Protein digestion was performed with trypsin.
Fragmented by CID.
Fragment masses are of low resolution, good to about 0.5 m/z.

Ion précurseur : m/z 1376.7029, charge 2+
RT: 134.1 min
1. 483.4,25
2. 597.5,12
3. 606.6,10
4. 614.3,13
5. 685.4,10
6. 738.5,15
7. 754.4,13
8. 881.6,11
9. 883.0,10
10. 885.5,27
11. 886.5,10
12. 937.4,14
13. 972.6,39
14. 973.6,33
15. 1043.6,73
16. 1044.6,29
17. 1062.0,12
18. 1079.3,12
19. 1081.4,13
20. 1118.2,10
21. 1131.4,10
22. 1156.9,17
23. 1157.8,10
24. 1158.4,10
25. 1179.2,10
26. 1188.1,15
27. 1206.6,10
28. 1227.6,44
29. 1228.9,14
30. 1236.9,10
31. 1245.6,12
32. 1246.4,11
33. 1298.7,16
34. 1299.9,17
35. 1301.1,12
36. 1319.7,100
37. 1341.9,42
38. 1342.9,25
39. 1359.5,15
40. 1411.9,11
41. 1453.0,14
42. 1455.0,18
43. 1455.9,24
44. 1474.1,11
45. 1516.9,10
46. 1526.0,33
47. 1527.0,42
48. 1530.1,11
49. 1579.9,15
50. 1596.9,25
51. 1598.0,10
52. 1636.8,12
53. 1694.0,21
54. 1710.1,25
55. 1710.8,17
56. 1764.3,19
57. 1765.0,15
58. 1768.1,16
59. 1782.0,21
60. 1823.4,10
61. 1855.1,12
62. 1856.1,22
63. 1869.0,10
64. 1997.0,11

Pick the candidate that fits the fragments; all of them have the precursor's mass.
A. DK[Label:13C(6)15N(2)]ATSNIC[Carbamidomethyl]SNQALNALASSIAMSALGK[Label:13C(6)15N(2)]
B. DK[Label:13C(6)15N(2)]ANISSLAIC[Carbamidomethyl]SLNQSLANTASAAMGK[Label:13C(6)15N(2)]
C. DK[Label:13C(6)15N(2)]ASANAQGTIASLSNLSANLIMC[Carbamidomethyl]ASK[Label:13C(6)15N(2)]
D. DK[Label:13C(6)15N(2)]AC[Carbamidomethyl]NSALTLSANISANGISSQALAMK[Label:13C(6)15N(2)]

A; DK[Label:13C(6)15N(2)]ATSNIC[Carbamidomethyl]SNQALNALASSIAMSALGK[Label:13C(6)15N(2)].

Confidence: firm, 99%
Peak identities:
ion	m/z
y26(2+)	1319.7
y11	1043.6
b11 or y13	1227.6
y14	1341.9
y10	972.6
y16	1526.0
y11 isotope	1044.6
y9	885.5
b15	1596.9
y14 isotope	1342.9
b16	1710.1
y5	483.4
y15	1455.0
y12	1156.9
b26(2+)	1299.9
y18	1768.1
b12	1298.7
b15-NH3	1579.9
b7	738.5
b10-H2O	1081.4
y6	614.3
y19	1855.1
a6 or y6-NH3	597.5
b8-NH3	881.6
b13	1411.9
y20-H2O	1997.0
y12 isotope	1157.8
y7	685.4
b15 isotope	1598.0
b23(2+)	1179.2
y9 isotope	886.5